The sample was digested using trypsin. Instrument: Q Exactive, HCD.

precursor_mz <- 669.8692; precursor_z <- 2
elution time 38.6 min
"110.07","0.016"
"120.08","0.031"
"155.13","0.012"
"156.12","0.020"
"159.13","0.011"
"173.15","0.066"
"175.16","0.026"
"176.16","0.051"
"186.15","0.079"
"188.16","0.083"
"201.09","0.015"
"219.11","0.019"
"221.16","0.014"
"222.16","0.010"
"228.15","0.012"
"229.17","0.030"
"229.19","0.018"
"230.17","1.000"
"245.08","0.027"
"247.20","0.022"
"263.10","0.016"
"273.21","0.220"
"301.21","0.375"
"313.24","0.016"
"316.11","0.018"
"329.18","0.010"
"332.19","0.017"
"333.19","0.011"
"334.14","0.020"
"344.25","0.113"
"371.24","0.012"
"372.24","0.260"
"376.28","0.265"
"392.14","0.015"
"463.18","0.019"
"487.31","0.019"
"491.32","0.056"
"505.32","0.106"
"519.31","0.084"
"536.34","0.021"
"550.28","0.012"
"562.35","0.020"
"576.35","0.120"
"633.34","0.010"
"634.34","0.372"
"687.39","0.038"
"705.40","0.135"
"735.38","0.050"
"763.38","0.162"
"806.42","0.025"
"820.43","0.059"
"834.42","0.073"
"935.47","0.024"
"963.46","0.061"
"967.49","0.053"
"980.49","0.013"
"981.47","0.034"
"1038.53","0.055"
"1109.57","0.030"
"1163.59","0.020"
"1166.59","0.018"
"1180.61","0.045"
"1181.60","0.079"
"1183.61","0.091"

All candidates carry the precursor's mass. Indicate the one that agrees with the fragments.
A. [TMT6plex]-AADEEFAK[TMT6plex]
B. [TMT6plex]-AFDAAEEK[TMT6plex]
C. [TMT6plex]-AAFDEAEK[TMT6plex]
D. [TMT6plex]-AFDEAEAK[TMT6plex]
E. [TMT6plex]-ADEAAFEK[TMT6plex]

C ([TMT6plex]-AAFDEAEK[TMT6plex]).

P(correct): 99%
Labelled peaks: 120.08 = immonium F | 201.09 = internal EA | 219.11 = internal AF | 230.17 = cleaved tag | 245.08 = internal DE | 263.10 = internal FD | 273.21 = a1 | 301.21 = b1 | 316.11 = internal DEA | 334.14 = internal AFD | 344.25 = a2 | 372.24 = b2 | 376.28 = y1 | 392.14 = internal FDE | 463.18 = internal AFDE | 487.31 = y2-H2O | 491.32 = a3 | 505.32 = y2 | 519.31 = b3 | 576.35 = y3 | 634.34 = b4 | 687.39 = y4-H2O | 705.40 = y4 | 735.38 = a5 | 763.38 = b5 | 806.42 = a6 | 820.43 = y5 | 834.42 = b6 | 935.47 = a7 | 963.46 = b7 | 967.49 = y6 | 1038.53 = y7